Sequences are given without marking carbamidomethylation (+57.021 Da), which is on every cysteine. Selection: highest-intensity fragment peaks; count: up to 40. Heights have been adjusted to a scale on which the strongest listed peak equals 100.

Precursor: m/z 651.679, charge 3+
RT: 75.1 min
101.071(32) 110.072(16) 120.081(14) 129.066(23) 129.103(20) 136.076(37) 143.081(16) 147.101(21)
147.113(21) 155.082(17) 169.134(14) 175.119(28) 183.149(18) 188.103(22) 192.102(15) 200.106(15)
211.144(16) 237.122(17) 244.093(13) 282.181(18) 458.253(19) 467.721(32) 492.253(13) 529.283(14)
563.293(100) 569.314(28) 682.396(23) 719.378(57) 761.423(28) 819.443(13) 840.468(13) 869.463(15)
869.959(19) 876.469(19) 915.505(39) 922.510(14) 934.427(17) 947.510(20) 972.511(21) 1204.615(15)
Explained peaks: 175.119 (y1); 569.314 (y5); 761.423 (y14(2+)); 682.396 (y6); 188.103 (a2); 869.959 (y16(2+) 13C); 110.072 (immonium H); 200.106 (y3(2+)); 869.463 (y16(2+))
Top hit: NTTDVRPTSALDLGLHSR
Confidence: fairly high
PTMs: none
Formula: C81H137N27O29
Backbone bonds with an ion: 6 of 17
Species: Chlamydomonas reinhardtii
Measured neutral mass: 1952.015 Da
Residues the ladder does not order: N1-T2, T3-D4, V5-D12, G14-L15, H16-S17
Likely interfering peptide: GADSGPVGVPGFSR/2 at m/z 651.83, with 129.066 (b2); 244.093 (b3); 563.293 (y5); 719.378 (y7); 915.505 (y9)

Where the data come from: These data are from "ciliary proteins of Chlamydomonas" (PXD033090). The biological material was derived from Chlamydomonas reinhardtii. Recorded for this sample: strain: 21gr (CC-1690, mt+); genotype: wild type; material: cilia. The digest was prepared with trypsin. Instrument = Q Exactive HF; fragmentation = HCD.